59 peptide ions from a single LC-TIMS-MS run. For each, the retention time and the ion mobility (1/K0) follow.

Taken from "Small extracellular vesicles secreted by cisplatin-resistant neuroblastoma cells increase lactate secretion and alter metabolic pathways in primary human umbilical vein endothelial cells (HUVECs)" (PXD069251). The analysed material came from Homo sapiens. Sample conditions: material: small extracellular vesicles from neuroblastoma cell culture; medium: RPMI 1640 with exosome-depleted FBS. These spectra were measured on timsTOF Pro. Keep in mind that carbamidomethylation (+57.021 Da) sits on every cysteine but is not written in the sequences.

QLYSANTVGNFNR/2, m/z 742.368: 24.7 min, 1/K0 1.004
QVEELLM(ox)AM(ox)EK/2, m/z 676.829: 23.9 min, 1/K0 0.956
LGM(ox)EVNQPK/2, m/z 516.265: 10.6 min, 1/K0 0.845
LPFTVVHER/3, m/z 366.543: 22.1 min, 1/K0 0.726
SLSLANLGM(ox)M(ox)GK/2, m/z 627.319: 28.6 min, 1/K0 0.918
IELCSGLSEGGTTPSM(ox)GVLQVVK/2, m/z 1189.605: 40.3 min, 1/K0 1.262
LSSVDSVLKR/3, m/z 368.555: 19.4 min, 1/K0 0.715
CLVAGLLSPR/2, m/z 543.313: 35.1 min, 1/K0 0.890
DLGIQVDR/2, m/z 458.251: 23.8 min, 1/K0 0.801
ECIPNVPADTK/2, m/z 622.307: 20.0 min, 1/K0 0.897
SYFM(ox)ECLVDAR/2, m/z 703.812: 31.3 min, 1/K0 0.981
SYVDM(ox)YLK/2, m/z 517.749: 26.9 min, 1/K0 0.855
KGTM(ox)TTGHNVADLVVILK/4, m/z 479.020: 31.7 min, 1/K0 0.778
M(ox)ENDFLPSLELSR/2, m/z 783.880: 41.9 min, 1/K0 1.021
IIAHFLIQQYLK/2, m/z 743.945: 40.3 min, 1/K0 1.032
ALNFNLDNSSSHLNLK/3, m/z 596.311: 32.9 min, 1/K0 0.877
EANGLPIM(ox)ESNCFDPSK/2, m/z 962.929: 31.0 min, 1/K0 1.164
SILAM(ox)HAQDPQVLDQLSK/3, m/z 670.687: 31.0 min, 1/K0 0.866
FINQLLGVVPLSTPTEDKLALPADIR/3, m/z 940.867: 53.6 min, 1/K0 1.025
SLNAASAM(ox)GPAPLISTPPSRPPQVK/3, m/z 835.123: 29.6 min, 1/K0 0.929
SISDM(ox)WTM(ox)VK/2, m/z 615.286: 25.4 min, 1/K0 0.895
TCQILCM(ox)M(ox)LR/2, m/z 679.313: 24.6 min, 1/K0 0.949
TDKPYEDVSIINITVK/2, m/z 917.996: 37.0 min, 1/K0 1.117
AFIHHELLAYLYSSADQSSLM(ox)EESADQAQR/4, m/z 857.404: 40.9 min, 1/K0 1.054
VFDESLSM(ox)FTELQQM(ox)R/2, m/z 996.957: 40.6 min, 1/K0 1.133
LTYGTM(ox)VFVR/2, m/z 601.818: 28.9 min, 1/K0 0.907
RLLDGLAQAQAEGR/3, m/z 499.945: 23.6 min, 1/K0 0.793
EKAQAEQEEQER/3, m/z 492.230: 8.6 min, 1/K0 0.757
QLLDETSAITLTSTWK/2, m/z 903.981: 44.8 min, 1/K0 1.108
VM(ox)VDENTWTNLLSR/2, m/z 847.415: 42.3 min, 1/K0 1.058
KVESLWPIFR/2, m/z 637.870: 40.2 min, 1/K0 0.926
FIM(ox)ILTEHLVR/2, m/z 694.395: 36.9 min, 1/K0 1.009
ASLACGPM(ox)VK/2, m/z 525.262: 14.4 min, 1/K0 0.832
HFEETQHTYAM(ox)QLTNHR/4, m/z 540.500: 13.4 min, 1/K0 0.810
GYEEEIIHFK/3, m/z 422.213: 29.0 min, 1/K0 0.748
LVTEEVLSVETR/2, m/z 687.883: 32.3 min, 1/K0 0.964
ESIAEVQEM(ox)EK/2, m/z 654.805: 15.9 min, 1/K0 0.914
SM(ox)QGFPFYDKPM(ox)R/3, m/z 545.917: 23.8 min, 1/K0 0.748
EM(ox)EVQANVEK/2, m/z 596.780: 11.1 min, 1/K0 0.882
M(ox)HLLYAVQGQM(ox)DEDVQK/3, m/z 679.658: 21.4 min, 1/K0 0.898
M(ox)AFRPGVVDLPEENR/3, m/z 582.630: 27.4 min, 1/K0 0.836
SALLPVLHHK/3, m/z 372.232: 18.0 min, 1/K0 0.736
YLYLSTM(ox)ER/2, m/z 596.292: 24.2 min, 1/K0 0.925
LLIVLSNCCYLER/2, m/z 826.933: 42.3 min, 1/K0 1.080
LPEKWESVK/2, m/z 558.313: 16.9 min, 1/K0 0.873
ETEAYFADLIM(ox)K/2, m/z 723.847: 39.7 min, 1/K0 0.984
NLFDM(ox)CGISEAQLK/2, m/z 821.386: 35.7 min, 1/K0 1.045
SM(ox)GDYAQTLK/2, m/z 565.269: 14.4 min, 1/K0 0.882
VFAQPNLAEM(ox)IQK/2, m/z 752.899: 29.8 min, 1/K0 1.002
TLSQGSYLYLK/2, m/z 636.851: 29.8 min, 1/K0 0.951
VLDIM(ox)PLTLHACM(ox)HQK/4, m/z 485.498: 27.5 min, 1/K0 0.781
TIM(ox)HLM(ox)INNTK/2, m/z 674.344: 13.6 min, 1/K0 0.962
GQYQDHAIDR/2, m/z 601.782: 9.6 min, 1/K0 0.899
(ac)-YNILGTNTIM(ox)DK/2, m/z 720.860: 39.9 min, 1/K0 0.986
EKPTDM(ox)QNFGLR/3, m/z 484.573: 16.5 min, 1/K0 0.767
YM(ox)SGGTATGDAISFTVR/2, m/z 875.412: 30.2 min, 1/K0 1.100
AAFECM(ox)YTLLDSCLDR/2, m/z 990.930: 41.2 min, 1/K0 1.143
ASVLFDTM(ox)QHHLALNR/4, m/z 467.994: 25.5 min, 1/K0 0.816
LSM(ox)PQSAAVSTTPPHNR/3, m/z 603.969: 13.9 min, 1/K0 0.877